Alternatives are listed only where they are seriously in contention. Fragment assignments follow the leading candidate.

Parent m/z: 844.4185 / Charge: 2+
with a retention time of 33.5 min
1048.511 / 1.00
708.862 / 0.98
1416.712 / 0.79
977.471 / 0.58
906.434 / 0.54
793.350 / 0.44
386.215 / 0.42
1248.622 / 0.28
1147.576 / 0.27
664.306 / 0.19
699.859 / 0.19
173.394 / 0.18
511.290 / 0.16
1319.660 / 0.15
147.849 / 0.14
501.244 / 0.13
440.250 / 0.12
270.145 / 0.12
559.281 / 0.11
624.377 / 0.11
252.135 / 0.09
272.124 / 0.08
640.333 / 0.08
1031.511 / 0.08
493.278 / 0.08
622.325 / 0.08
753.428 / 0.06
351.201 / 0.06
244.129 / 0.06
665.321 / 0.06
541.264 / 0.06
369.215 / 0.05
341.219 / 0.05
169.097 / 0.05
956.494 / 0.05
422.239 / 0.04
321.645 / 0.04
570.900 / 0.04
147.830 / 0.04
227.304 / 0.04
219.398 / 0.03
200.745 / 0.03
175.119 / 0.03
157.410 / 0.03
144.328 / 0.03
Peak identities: 169.097 int PA | 175.119 y1 | 244.129 a3 | 252.135 int PAT-18 | 270.145 int PAT | 272.124 b3 | 369.215 int VPAT | 386.215 y3 | 440.250 int PATVA | 501.244 y4 | 511.290 int PATVAA | 541.264 b6 | 622.325 b7-18 | 640.333 b7 | 664.306 y5 | 699.859 y13-18^2 | 708.862 y13^2 | 793.350 y6 | 906.434 y7 | 977.471 y8 | 1048.511 y9 | 1147.576 y10 | 1248.622 y11 | 1319.660 y12 | 1416.712 y13
What it could be:
1. DGVPATVAAIEYDPNR - 0.99
PTMs: none
Calculated mass: 1686.8213 Da
Precursor error: +0.7 ppm
Matched intensity: 84%
Bond coverage: 12 of 15
Observed mass: 1686.822 Da
Order not fixed by the main ion series: D1-V3, P14-N15

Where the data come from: Sample organism: Ferrimicrobium acidiphilum DSM 19497. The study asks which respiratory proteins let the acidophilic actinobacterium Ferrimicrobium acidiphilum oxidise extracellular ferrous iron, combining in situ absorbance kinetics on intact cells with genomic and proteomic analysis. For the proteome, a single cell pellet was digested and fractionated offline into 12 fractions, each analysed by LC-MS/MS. The digest was prepared with trypsin. The spectra come from Orbitrap Fusion, and fragmentation was by HCD.